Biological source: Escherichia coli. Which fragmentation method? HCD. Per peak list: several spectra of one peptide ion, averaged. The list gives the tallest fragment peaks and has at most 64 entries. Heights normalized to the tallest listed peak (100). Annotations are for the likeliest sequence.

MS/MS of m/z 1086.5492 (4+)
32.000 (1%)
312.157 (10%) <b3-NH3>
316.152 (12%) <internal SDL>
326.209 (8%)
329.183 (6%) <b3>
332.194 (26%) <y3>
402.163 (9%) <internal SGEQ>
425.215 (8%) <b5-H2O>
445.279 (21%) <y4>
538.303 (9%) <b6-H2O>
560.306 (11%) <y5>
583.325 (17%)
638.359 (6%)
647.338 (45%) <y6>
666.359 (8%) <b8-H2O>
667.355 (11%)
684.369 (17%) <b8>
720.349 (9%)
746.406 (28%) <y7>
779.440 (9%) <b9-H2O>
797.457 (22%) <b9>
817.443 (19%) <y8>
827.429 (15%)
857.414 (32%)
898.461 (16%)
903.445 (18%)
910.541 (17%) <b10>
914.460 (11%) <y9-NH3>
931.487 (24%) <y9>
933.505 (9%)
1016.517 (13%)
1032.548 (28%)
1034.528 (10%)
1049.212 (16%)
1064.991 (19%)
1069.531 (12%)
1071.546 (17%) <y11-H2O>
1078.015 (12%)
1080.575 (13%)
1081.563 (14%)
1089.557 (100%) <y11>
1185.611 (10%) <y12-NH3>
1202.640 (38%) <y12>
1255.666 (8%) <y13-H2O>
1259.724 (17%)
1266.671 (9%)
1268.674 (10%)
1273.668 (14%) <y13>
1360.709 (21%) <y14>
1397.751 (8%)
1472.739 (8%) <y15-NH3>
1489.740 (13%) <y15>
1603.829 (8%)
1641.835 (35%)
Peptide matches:
1. LQSGGLGAILSTWLSNQQGNQSVSGEQLESALGTNAVSDLGQK - fairly confident, 90%
Modified residues: none
Calculated mass: 4342.1677 Da
Matched intensity: 60%
Cleavages seen: 16 of 42